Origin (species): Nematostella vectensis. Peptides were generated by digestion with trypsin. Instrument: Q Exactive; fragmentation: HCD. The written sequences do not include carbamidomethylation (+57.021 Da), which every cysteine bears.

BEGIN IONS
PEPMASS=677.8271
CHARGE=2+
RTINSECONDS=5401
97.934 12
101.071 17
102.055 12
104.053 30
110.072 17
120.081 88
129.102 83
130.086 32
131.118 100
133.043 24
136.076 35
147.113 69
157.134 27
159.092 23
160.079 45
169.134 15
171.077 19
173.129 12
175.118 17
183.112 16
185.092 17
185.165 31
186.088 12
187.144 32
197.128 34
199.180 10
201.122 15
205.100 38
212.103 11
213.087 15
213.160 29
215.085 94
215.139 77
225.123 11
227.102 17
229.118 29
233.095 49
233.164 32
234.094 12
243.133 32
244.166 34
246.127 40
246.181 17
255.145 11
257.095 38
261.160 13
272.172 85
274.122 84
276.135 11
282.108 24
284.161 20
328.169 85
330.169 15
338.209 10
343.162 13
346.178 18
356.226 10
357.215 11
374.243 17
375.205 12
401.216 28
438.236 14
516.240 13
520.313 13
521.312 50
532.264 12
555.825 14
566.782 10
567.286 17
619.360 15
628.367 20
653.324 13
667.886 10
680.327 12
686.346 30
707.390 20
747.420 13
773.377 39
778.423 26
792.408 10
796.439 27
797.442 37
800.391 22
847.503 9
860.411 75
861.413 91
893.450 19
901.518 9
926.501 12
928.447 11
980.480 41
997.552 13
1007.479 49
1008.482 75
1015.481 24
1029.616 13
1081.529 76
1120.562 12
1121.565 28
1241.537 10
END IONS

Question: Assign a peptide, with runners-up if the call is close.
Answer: LCTSDAWFQVK
Reliability: 99%

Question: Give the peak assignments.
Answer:
120.081 → Imm-F
274.122 → b(2)
129.102 → y(1)-H2O
1081.529 → y(9)
147.113 → y(1)
521.312 → y(4)
980.480 → y(8)
246.127 → a(2)
130.086 → y(1)-NH3
778.423 → y(6)
133.043 → Imm-C(cam)
159.092 → Imm-W
707.390 → y(5)
893.450 → y(7)
374.243 → y(3)
101.071 → Imm-Q
246.181 → y(2)
375.205 → internal FQV
532.264 → y(9)-H2O^2
357.215 → y(3)-NH3
356.226 → y(3)-H2O

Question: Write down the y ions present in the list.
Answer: y1, y2, y3, y4, y5, y6, y7, y8 and y9.